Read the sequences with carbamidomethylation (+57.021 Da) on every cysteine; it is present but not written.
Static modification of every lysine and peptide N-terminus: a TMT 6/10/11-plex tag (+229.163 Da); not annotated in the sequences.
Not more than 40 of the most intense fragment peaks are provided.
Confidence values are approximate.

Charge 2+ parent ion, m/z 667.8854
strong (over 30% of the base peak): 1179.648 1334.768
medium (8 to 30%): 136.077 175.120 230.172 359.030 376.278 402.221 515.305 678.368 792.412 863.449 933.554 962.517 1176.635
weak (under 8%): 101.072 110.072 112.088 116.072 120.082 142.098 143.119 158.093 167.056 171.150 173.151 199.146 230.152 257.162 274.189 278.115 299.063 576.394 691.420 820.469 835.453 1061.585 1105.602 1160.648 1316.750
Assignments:
y1 +R	175.120
y2 +V	274.189
y7	820.469
y8 +I	933.554
b2 +GD	402.221
b3 +I	515.305
b4 +Y	678.368
b5 +N	792.412
b6 +A	863.449
b7 +V	962.517
b8 +V	1061.585
b9 +V	1160.648
y1-NH3	158.093
y2-NH3	257.162
a6	835.453
p	1334.768
internal-VV-CO	171.150
internal-VV	199.146
internal-YN	278.115
R-NH3 immonium	112.088
Y immonium	136.077
whole tag	230.172
Call: GDIYNAVVVR
Match probability: 0.99
PTMs: only the fixed ones | Calculated monoisotopic mass: 1333.7557 Da | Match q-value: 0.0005 | From protein: Large ribosomal subunit protein uL14 (rplN, Q0K629) | Species: Cupriavidus necator

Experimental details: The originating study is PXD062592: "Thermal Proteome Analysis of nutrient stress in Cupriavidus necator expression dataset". The sample comes from Cupriavidus necator H16. Protease for the digest: trypsin. The instrument in this experiment was Q Exactive. Charge deconvolution was applied to those fragments whose charge was readable.